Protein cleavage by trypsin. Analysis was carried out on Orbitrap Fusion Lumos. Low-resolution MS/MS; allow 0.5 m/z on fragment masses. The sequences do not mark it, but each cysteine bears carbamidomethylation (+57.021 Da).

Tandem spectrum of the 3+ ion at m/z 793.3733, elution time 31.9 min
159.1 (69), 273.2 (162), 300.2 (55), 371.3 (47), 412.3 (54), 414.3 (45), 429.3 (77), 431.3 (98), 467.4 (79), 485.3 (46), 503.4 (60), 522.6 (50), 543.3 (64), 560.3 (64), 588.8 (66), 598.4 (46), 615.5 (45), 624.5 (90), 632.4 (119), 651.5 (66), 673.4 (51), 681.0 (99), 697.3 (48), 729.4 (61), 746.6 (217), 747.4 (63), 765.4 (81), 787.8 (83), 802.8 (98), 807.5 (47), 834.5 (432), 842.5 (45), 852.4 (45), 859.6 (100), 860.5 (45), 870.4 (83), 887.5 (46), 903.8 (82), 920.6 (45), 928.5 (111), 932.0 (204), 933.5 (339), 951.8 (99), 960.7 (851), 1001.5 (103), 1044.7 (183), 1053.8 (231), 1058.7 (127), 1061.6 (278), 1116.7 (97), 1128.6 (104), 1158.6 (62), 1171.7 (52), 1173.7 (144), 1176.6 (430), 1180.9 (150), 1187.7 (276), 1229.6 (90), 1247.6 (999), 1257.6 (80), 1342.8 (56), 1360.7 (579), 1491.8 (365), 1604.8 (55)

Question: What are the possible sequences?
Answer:
- ASNWGGSNLMIADQVSDEEKAR | confident

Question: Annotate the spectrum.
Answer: b3 at 273.2 | a4 at 431.3 | y8++ at 467.4 | y4-H2O at 485.3 | y4 at 503.4 | y10++ at 588.8 | y11++ at 624.5 | y5 at 632.4 | y12++ at 681.0 | y6-H2O at 729.4 | y13++ at 746.6 | p-H2O+++ at 787.8 | y14++ at 802.8 | b16-H2O++ at 807.5 | y7 at 834.5 | b9-NH3 at 870.4 | b9 at 887.5 | y16++ at 903.8 | y17++ at 932.0 | y8 at 933.5 | y18++ at 960.7 | b10-NH3 at 1001.5 | y19-H2O++ or y9-NH3 at 1044.7 | y19++ at 1053.8 | y9 at 1061.6 | y10-H2O at 1158.6 | y10 at 1176.6 | y11-H2O at 1229.6 | y11 at 1247.6 | y12-H2O at 1342.8 | y12 at 1360.7 | y13 at 1491.8 | y14 at 1604.8

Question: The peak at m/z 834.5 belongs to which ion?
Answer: m/z 834.5 represents y7, namely the last 7 residues (SDEEKAR), charge 1+.

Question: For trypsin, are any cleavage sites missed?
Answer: 1, namely after K20.

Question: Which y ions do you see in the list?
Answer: y4, y5, y7, y8, y9, y10, y11, y12, y13, y14, y16, y17, y18 and y19.